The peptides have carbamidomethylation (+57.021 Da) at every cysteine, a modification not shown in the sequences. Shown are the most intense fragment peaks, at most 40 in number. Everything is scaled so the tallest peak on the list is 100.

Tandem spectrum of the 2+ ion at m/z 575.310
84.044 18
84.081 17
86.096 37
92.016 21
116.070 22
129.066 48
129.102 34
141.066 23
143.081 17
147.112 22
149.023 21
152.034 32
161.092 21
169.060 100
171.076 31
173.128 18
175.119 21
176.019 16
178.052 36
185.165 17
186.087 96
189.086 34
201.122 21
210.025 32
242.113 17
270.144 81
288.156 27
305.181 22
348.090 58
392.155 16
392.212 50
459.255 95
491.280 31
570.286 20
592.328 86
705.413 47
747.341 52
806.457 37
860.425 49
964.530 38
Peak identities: [(147.112, "y1"), (305.181, "y3"), (392.212, "y4"), (491.280, "y5"), (592.328, "y6"), (705.413, "y7"), (806.457, "y8"), (964.530, "y10"), (186.087, "b2"), (129.102, "y1-H2O"), (201.122, "y2-NH3"), (288.156, "y3-NH3"), (169.060, "b2-NH3"), (84.044, "imm(Q-NH3)"), (84.081, "imm(K-NH3)"), (86.096, "imm(L/I)")]
Best hit: GQGTTITVSSAK (weak, 50%); or GQGTTLTVSSAK (weak, 50%)
I/L variants: identical fragment masses.

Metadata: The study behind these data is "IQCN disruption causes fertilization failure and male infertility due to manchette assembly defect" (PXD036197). Sample from Mus musculus. Conditions of this sample: strain: C57BL/6J; material: testis; time: 8 weeks of age; extract: calmodulin immunoprecipitation eluate. The protein sample was treated with trypsin for digestion. Note that the instrument was Q Exactive HF. The peak lists were processed by MaxQuant, which moves fragments of known charge to their 1+ m/z.